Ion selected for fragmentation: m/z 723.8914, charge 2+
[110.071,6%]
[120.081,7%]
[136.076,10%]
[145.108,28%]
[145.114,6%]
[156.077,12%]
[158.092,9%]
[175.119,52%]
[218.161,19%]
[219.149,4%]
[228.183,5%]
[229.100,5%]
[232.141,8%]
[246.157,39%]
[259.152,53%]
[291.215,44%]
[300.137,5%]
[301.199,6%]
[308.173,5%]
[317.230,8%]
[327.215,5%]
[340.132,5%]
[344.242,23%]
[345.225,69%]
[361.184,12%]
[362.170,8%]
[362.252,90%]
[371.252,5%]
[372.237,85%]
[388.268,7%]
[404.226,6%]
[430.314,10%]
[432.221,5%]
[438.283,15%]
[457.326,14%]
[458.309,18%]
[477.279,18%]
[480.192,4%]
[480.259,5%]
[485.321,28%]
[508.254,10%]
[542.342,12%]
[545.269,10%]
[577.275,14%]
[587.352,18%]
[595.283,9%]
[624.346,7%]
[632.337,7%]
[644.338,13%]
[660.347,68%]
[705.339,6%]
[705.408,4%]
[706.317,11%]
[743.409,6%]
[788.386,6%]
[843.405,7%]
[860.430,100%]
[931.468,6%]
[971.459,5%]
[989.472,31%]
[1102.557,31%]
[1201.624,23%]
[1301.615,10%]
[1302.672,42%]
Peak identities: 175.119 = y1; 632.337 = y6; 860.430 = y8; 989.472 = y9; 1201.624 = y11; 246.157 = b1; 345.225 = b2; 458.309 = b3; 587.352 = b4; 1102.557 = b9; 158.092 = y1-NH3; 843.405 = y8-NH3; 971.459 = y9-H2O; 327.215 = b2-H2O; 218.161 = a1; 317.230 = a2; 430.314 = a3; 300.137 = internal PMA; 145.108 = tag ion
Top hit: [+144.1021]-TVIEPMASEGLR
Confidence: confident, 99%
Molecular formula: C59[13C]3H107N16[15N]O20S | Calculated monoisotopic mass: 1445.7670 Da | Precursor mass error: +0.9 ppm | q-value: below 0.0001 | Source protein: Plasma membrane calcium-transporting ATPase 1 (Atp2b1, G5E829) | Position in protein: 635-646 | Species: Mus musculus | Order not shown by the fragments: P5-M6, A7-E9, G10-L11

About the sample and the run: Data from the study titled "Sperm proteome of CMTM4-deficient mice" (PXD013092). This sample is of Mus musculus origin. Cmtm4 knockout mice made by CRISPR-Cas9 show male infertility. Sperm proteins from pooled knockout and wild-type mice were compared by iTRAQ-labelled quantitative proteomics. The enzyme used for digestion was trypsin. Measurements were performed with Q Exactive as the instrument.